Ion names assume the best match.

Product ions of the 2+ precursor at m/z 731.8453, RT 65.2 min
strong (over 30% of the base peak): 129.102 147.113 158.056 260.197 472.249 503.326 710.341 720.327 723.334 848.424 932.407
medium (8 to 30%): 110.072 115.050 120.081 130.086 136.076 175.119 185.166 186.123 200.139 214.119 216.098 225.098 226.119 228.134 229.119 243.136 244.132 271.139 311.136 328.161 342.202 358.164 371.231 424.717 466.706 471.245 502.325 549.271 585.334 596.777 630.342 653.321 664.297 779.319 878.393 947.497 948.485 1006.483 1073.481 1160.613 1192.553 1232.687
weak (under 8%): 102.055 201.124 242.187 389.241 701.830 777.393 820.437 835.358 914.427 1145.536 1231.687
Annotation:
147.11 y1
260.20 y2
389.24 y3
549.27 y4
664.30 y5
779.32 y6
878.39 y7
1006.48 y8
1192.55 y10
596.78 y10^2+
653.32 y11^2+
158.06 b1
271.14 b2
328.16 b3
914.43 b8
129.10 y1-H2O
130.09 y1-NH3
242.19 y2-H2O
371.23 y3-H2O
311.14 b3-NH3
723.33 prec-NH3^2+
102.06 immonium E
ID: (+43.01)-NLGEKVDDC(+57.02)ELK
ID confidence: strong, 90%
Chemical formula: C59H99N17O24S | Calculated mass: 1461.6770 Da | Cleavages seen: 11 of 11 | Source protein: EF-hand domain-containing protein (NEMVEDRAFT_v1g209417, A7SAV1) | Residues: 53-64 | Species: Nematostella vectensis | Neutral mass: 1461.676 Da

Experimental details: Organism of origin: Nematostella vectensis. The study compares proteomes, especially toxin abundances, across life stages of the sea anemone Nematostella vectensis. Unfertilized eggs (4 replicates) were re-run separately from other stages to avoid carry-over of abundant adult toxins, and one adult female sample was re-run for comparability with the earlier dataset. Digestion protease: trypsin. Spectra were acquired by HCD fragmentation; the instrument was Q Exactive.